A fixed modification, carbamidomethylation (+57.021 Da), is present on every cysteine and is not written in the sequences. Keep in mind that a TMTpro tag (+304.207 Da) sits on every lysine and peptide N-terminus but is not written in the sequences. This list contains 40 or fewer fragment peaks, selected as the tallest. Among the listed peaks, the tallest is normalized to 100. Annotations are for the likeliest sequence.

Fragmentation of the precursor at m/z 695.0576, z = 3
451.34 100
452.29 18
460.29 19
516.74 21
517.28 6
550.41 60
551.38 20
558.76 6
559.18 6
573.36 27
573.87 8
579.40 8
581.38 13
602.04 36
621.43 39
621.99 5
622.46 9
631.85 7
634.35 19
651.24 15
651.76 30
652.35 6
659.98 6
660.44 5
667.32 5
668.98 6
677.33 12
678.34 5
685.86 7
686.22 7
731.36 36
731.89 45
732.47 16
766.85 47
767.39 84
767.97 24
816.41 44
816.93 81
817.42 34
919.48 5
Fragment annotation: y1 451.34, b14^2+ 816.93, y2 550.41, b13^2+ 766.85, y3 621.43, b12^2+ 731.36, y2 iso1 551.38, y1 iso1 452.29, b8^2+ 581.38, b9^2+ 631.85
Best match: LELEGDEATGAAAVK via the M+1 peak (85%); alternatively M[Oxidation]VAGQEVSAWRPK (10%)
More than one sequence is compatible with the scan.
Modifications: only the fixed ones
Matched intensity: 45%
Bonds covered: 5 of 14
Observed mass: 2082.151 Da (M+1 peak)
Order not shown by the fragments: L1-A8, G10-A12

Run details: Material from Streptomyces formicae was analysed. Experimental condition: material: whole-cell biomass; medium: SFM agar; time: 5 days growth. The proteins had been digested by trypsin. MS/MS on Orbitrap Eclipse, fragmentation by CID. Fragment masses are of low resolution, good to about 0.5 m/z.